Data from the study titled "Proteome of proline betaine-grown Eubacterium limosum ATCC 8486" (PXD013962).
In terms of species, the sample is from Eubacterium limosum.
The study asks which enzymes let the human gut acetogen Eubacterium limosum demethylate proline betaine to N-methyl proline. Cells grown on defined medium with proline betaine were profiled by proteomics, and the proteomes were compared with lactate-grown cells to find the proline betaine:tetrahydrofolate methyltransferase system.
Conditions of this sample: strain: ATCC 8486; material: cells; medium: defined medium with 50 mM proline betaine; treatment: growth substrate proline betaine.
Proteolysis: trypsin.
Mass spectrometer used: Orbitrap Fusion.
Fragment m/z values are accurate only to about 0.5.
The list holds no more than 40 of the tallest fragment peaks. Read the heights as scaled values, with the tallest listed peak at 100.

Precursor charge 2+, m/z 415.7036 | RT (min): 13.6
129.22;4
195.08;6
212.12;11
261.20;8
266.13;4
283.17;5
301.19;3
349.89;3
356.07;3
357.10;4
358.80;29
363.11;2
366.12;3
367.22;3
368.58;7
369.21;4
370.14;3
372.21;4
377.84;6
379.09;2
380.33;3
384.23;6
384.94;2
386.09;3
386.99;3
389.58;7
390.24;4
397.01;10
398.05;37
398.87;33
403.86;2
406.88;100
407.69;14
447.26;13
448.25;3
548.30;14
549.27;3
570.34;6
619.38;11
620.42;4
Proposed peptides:
  NPATGENK (0.99)
Modified residues: none
Share of listed intensity explained: 61%
Bond coverage: 6 of 7
Order not shown by the fragments: N7-K8
Marked peaks: {"y1-H2O": 129.22, "b2-NH3": 195.08, "b2": 212.12, "y2": 261.20, "b3-NH3": 266.13, "b3": 283.17, "y7^2": 358.80, "b4-H2O": 366.12, "b4-NH3": 367.22, "y3-H2O": 372.21, "b4": 384.23, "y3": 390.24, "precursor-H2O^2": 406.88, "y4": 447.26, "y4+i": 448.25, "y5": 548.30, "y5+i": 549.27, "b6": 570.34, "y6": 619.38, "y6+i": 620.42}